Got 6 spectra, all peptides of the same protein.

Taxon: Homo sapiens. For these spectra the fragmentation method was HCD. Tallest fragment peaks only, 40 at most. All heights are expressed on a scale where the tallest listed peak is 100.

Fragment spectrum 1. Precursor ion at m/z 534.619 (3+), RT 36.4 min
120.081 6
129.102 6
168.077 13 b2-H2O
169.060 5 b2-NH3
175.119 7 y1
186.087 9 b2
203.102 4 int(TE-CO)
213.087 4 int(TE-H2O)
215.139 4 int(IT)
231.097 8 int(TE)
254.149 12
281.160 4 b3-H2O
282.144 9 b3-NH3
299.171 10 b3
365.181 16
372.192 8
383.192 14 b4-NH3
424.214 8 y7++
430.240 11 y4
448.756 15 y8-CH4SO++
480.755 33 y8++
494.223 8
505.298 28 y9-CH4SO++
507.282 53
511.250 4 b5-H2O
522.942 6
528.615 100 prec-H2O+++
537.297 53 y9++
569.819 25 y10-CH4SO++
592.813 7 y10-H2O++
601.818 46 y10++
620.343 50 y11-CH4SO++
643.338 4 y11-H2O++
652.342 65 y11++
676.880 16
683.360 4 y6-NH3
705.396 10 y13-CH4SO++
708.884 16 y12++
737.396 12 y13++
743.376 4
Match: QGITEILM(+15.99)NRPSAR (0.99)

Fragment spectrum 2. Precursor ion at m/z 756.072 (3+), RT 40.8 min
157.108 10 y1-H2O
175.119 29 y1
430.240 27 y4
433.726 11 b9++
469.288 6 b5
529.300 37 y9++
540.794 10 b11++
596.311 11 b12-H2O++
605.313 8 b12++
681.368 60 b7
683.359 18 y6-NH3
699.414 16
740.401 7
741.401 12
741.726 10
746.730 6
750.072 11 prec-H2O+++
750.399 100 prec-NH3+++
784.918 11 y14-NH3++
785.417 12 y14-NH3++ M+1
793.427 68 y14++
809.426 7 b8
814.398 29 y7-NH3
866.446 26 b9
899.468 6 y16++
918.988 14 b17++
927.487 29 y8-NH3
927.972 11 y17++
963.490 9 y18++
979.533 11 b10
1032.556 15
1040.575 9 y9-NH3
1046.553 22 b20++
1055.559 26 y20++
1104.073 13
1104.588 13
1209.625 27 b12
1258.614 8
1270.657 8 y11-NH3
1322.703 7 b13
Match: RALAGPDQGITEILMNRPSAR (0.99)

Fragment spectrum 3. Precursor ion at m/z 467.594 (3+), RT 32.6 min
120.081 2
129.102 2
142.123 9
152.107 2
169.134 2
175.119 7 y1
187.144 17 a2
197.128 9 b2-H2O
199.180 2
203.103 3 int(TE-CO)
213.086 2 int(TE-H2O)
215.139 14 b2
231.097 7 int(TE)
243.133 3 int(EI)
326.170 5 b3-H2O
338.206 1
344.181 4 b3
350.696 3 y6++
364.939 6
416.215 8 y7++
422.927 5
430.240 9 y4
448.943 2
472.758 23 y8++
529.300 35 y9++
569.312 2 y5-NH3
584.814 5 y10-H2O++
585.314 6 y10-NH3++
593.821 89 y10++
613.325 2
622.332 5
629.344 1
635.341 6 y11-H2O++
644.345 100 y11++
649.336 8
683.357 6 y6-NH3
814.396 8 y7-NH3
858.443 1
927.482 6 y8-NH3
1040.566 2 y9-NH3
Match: ITEILMNRPSAR (0.99)

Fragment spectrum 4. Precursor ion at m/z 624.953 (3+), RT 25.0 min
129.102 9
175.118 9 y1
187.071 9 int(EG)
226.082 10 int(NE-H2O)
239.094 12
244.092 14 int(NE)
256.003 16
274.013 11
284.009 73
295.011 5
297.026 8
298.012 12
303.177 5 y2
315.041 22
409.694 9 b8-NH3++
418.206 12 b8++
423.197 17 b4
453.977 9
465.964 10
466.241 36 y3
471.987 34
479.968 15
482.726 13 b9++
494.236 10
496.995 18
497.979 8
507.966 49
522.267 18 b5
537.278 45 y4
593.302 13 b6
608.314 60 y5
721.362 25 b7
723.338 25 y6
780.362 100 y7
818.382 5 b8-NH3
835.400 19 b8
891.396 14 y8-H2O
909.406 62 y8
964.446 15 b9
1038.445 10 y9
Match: VN(+0.98)HAVAQNEEGDAAYQR (0.99)

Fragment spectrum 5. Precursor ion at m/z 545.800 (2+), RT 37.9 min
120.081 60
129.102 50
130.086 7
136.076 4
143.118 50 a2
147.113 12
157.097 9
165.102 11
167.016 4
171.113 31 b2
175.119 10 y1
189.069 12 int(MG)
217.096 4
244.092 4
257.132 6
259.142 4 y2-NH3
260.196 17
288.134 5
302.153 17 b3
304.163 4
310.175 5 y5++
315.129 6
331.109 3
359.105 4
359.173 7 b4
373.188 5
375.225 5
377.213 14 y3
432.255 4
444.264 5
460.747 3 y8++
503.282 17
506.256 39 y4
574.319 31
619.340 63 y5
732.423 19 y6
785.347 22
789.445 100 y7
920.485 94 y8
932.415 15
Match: AVMGLIETTR (0.99)

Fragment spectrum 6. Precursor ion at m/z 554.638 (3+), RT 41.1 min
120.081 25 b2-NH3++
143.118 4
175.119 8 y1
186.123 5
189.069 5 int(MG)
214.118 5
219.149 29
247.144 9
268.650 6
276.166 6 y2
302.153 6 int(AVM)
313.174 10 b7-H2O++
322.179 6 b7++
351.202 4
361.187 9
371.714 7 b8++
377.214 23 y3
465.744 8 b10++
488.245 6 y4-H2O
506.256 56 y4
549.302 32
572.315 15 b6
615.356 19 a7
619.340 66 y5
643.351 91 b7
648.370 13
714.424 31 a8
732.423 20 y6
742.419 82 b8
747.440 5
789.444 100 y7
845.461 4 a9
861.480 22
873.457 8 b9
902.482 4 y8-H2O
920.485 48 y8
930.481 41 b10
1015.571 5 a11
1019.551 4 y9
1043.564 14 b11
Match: RVAASSAVMGLIETTR (0.99)

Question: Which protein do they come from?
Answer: Enoyl-CoA hydratase domain-containing protein 2, mitochondrial (ECHDC2, Q86YB7).

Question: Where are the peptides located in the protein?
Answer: RALAGPDQGITEILMNRPSAR (33-53), QGITEILMNRPSAR (40-53), ITEILMNRPSAR (42-53), RVAASSAVMGLIETTR (150-165), AVMGLIETTR (156-165), VNHAVAQNEEGDAAYQR (207-223).

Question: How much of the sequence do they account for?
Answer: The coverage comes to 54 of 292 residues, or 18%.